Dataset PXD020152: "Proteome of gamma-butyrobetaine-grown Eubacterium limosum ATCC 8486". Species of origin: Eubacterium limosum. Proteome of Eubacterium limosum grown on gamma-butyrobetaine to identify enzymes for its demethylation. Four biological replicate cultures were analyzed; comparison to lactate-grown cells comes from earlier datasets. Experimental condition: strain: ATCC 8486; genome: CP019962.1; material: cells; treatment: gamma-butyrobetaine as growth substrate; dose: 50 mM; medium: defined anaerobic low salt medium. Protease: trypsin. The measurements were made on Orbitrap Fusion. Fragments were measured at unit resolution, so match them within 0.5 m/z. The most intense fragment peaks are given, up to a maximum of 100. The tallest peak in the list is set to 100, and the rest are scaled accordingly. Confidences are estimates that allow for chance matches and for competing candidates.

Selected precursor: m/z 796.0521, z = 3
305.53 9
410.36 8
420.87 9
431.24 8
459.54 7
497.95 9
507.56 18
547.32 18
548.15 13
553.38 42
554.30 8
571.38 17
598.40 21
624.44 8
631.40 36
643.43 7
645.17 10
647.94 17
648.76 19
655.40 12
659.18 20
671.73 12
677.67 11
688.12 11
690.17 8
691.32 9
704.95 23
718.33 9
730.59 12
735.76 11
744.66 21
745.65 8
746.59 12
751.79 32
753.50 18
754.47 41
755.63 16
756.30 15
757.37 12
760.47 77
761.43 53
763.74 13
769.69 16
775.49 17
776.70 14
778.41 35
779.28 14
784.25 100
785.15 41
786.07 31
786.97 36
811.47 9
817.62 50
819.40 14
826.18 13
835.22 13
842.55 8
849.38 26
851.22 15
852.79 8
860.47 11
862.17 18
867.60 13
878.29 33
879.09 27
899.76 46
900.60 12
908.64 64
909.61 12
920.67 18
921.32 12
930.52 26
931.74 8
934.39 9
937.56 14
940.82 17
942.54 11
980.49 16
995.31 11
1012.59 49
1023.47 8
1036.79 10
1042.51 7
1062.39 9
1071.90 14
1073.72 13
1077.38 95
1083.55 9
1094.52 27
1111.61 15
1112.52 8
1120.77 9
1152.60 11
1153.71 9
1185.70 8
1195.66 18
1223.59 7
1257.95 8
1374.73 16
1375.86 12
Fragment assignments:
y6	547.32
b5-H2O	553.38
b5	571.38
y13^2	671.73
b12^2	688.12
b6	718.33
b13-H2O^2	760.47
b13^2	769.69
b7	817.62
y16^2	835.22
y9	849.38
y17^2	908.64
b16^2	920.67
b8	930.52
y10	1012.59
y20^2	1071.90
b20^2	1077.38
y11	1111.61
y11 13C	1112.52
y12-NH3	1223.59
b12	1374.73
b12 13C	1375.86
Best hit: EDINVFVLDTEVYSNTGGQASK
Confidence: secure, 99%
Alternatives: none found
Formula: C103H160N26O39
Precursor error: +0.4 ppm
Matched intensity: 32%
Protein match: Pyruvate:ferredoxin oxidoreductase (nifJ, A0AAC9W427)
Location: 988-1009
Species: Eubacterium limosum
Stretches of unproven order: E1-D2, I3-V5, T10-E11, S14-T16, G17-A20, S21-K22